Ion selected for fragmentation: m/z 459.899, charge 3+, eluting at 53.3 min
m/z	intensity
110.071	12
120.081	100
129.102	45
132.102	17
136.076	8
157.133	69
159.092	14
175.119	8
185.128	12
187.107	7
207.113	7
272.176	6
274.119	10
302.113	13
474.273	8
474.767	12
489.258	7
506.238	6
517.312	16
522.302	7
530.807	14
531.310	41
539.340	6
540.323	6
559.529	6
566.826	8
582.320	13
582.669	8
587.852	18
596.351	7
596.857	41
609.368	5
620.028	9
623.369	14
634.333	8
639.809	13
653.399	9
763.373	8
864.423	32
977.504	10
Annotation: 506.238 is y4, 634.333 is y5 +K, 763.373 is y6 +E, 864.423 is y7 +T, 977.504 is y8 +L, 489.258 is y8(2+), 639.809 is y10(2+) +DW, 187.107 is a2, 159.092 is immonium W
Interpretation: VDWLTEKMREA
Reliability: 0.99
Alternatives: none close
Modifications: none
Formula: C60H96N16O19S
Calculated mass: 1376.6758 Da
Cleavages seen: 6 of 10
Species: Homo sapiens
Neutral mass: 1376.675 Da
Order not fixed by the main ion series: D2-W3, M8-A11

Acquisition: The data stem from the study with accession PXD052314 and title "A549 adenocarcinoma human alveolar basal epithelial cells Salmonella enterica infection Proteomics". Organisms in this study: Escherichia coli and Homo sapiens. Sample conditions: strain: A549; material: cells. Sample preparation did not include digestion with a protease. MS2 spectra: HCD, acquired on Orbitrap Exploris 480.